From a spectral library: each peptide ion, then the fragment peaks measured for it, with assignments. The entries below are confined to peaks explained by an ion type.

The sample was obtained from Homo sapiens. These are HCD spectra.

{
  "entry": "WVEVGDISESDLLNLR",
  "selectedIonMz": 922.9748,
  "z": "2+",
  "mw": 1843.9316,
  "moz": [159.092, 201.123, 258.160, 286.155, 288.202, 402.251, 415.198, 628.415, 830.472, 959.523, 1046.547, 1159.638, 1274.677, 1331.684, 1430.761, 1559.770],
  "height": [165, 132, 851, 526, 72, 72, 757, 303, 280, 272, 842, 441, 157, 1000, 411, 259],
  "ion": ["Imm-W", "internal IS", "a2", "b2", "y2", "y3", "b3", "y5", "y7", "y8", "y9", "y10", "y11", "y12", "y13", "y14"]
}
Estimated probability: 0.99

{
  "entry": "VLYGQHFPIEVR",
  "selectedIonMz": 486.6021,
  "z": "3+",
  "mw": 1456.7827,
  "moz": [120.081, 136.076, 175.120, 185.165, 213.160, 257.162, 274.188, 285.137, 307.188, 415.885, 449.254, 504.772, 513.281, 516.315, 541.793, 595.353, 613.369, 614.815, 615.316, 623.324, 679.866, 760.437, 897.495],
  "height": [86, 35, 27, 387, 180, 20, 102, 18, 20, 21, 63, 20, 20, 19, 116, 25, 239, 23, 29, 1000, 231, 100, 43],
  "ion": ["Imm-F", "Imm-Y", "y1", "a2", "b2", "y2-17", "y2", "internal HF", "y5(2+)", "y10(3+)", "y7(2+)", "y8-17(2+)", "y8(2+)", "y4", "y9(2+)", "y5-18", "y5", "y10-17(2+)", "y10-17(2+)+i", "y10(2+)", "y11(2+)", "y6", "y7"]
}
Estimated probability: 0.99